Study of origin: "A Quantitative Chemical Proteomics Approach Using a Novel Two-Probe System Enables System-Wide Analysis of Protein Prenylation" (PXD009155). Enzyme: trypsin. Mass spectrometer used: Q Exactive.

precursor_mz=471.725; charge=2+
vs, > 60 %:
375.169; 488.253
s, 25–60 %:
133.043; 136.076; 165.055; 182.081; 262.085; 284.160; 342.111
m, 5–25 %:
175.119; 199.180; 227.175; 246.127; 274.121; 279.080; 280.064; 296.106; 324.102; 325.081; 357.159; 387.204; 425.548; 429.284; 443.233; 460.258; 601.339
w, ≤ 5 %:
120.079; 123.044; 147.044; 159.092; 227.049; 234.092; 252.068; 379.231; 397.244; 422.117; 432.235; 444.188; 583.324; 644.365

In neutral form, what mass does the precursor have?
941.435 Da, where the mass equals 2 times (m/z − 1.00728).

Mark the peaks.
182.081 -> y1 +Y | 342.111 -> y2 +C(+57.02) | 262.085 -> b2 +TC(+57.02) | 375.169 -> b3 +L | 488.253 -> b4 +L | 601.339 -> b5 +I | 324.102 -> y2-H2O | 357.159 -> b3-H2O | 583.324 -> b5-H2O | 234.092 -> a2 | 460.258 -> a4 | 199.180 -> internal-LL-CO | 227.175 -> internal-LL | 246.127 -> internal-C(+57.02)L-CO | 274.121 -> internal-C(+57.02)L | 387.204 -> internal-C(+57.02)LL | 133.043 -> Imm-C(cam) | 136.076 -> Imm-Y

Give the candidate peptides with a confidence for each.
TC(+57.02)LLIC(+57.02)Y
Estimated confidence: very strong